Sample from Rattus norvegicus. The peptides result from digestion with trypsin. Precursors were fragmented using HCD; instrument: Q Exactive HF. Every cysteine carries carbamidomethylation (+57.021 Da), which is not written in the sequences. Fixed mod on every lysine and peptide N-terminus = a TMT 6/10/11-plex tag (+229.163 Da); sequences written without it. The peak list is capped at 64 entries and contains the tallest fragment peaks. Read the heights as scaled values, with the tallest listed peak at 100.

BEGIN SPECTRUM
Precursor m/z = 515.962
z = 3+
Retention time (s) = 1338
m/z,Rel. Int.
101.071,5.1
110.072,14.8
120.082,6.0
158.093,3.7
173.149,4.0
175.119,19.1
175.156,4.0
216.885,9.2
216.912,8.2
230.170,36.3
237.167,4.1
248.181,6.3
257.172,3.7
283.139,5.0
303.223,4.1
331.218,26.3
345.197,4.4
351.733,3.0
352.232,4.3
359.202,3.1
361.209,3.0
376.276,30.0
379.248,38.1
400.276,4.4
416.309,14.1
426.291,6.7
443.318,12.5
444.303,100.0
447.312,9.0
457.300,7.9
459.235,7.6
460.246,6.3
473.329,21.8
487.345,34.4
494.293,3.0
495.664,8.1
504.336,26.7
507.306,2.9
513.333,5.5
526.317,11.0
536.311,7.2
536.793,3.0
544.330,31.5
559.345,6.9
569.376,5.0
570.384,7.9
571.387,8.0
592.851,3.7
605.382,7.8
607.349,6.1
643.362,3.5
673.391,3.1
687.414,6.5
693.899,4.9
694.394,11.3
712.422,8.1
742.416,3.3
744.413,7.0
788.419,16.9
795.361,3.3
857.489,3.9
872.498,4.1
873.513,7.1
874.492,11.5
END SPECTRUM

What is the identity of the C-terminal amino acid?
Lysine, written K.

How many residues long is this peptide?
Its length is 12 residues.

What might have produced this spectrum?
GGLSPANDTGAK (prob. 99%)

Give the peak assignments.
230.170 → cleaved tag
544.330 → b4
376.276 → y1
504.336 → y3
526.317 → b4-H2O
447.312 → y2
712.422 → b6
457.300 → b3
605.382 → y4